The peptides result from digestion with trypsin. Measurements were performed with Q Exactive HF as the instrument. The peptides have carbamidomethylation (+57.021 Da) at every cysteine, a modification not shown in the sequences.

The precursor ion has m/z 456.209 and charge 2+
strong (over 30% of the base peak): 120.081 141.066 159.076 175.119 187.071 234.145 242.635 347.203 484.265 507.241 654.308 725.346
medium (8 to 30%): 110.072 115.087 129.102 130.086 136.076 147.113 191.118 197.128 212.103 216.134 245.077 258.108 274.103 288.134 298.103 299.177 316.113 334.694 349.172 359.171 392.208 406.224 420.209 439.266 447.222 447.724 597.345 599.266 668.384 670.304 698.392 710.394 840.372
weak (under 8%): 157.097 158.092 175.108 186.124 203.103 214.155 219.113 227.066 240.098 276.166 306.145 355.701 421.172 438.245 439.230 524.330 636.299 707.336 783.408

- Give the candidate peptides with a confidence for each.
  ADAFSADSK (0.99)

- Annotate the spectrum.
  507.241 is y5, 234.145 is y2, 187.071 is b2, 159.076 is a2, 654.308 is y6, 725.346 is y7, 120.081 is immonium F, 258.108 is b3, 191.118 is int AF-CO, 129.102 is y1-H2O, 147.113 is y1, 840.372 is y8, 349.172 is y3, 420.209 is y4, 130.086 is y1-NH3, 274.103 is int SAD, 216.134 is y2-H2O, 288.134 is int AFS-H2O, 219.113 is int AF, 240.098 is b3-H2O, 421.172 is int DAFS, 306.145 is int AFS, 707.336 is y7-H2O, 636.299 is y6-H2O

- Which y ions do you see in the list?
  y1, y2, y3, y4, y5, y6, y7 and y8.

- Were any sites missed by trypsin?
  Count: 0.

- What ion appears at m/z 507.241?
  The signal at m/z 507.241 is annotated y5: the last 5 residues (SADSK), charge 1+.